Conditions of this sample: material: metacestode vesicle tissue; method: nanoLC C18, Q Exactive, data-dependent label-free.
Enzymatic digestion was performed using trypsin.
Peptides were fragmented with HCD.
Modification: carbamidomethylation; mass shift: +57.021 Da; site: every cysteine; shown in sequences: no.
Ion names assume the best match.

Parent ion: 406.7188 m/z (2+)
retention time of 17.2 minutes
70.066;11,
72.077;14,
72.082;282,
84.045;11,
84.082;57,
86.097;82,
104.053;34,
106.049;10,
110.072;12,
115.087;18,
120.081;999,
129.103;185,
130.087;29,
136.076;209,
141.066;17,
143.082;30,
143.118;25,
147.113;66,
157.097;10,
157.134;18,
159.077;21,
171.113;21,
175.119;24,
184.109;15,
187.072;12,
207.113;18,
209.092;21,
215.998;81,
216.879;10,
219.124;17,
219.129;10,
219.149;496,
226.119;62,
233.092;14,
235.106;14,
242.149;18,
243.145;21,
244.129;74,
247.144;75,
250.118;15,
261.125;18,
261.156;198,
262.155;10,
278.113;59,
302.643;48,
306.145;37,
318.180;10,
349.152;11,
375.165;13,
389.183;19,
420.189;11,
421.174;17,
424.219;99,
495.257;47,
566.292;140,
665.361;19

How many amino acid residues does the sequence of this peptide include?
Its length is 7 residues.

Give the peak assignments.
y1 +K at 147.113, y2 +N at 261.156, y3 +Y at 424.219, y4 +A at 495.257, y5 +A at 566.292, y6 +V at 665.361, b2 +FV at 247.144, b3 +A at 318.180, y1-H2O at 129.103, y1-NH3 at 130.087, y2-H2O at 243.145, y2-NH3 at 244.129, a2 at 219.149, internal-AA-CO at 115.087, internal-AA at 143.082, internal-VA-CO at 143.118, internal-VA at 171.113, internal-AY-CO at 207.113, internal-AY at 235.106, internal-VAA at 242.149, internal-YN-CO at 250.118, internal-YN at 278.113, internal-AAY at 306.145, internal-AYN at 349.152, internal-AAYN at 420.189, Imm-V at 72.082, Imm-K-NH3 at 84.082, Imm-F at 120.081, Imm-Y at 136.076

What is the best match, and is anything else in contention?
FVAAYNK
Probability: 99%

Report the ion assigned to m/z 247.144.
You are looking at b2 at m/z 247.144, which corresponds to the first 2 residues (FV), charge 1+.